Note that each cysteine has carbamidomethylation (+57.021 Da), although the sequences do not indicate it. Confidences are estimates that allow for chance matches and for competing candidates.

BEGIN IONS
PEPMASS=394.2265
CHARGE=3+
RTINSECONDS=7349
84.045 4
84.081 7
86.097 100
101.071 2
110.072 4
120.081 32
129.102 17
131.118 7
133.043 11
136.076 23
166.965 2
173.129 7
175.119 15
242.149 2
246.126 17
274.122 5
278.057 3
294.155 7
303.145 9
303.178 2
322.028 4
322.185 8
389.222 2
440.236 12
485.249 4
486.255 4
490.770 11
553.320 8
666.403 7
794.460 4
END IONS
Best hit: ICLQILHAGR
How sure: 0.99
Formula: C51H89N17O13S
Calculated mass: 1179.6546 Da
Share of listed intensity explained: 59%
Bond coverage: 7 of 9
Protein: 2,4-dienoyl-CoA reductase (fadH, Q88LC7)
Protein's organism: Pseudomonas putida
Observed mass: 1179.658 Da
Fragment matches: 86.097 -> L/I immonium, 246.126 -> a2, 175.119 -> y1, 440.236 -> y4, 133.043 -> C(cam) immonium, 553.320 -> y5, 322.185 -> int. LHA, 666.403 -> y6, 274.122 -> b2, 84.045 -> Q-NH3 immonium, 110.072 -> H immonium, 794.460 -> y7, 242.149 -> int. LQ, 389.222 -> y7-NH3++, 303.178 -> y3, 101.071 -> Q immonium

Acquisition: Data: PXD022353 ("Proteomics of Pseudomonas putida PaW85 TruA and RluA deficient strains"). The sample is from Pseudomonas putida KT2440. Sample details: strain: PaW85 (KT2440 isogenic); material: whole cells; genotype: rluA deletion; medium: M9 glucose + casamino acids; time: mid-log phase. Proteins were digested with trypsin. Data acquired on LTQ Orbitrap XL.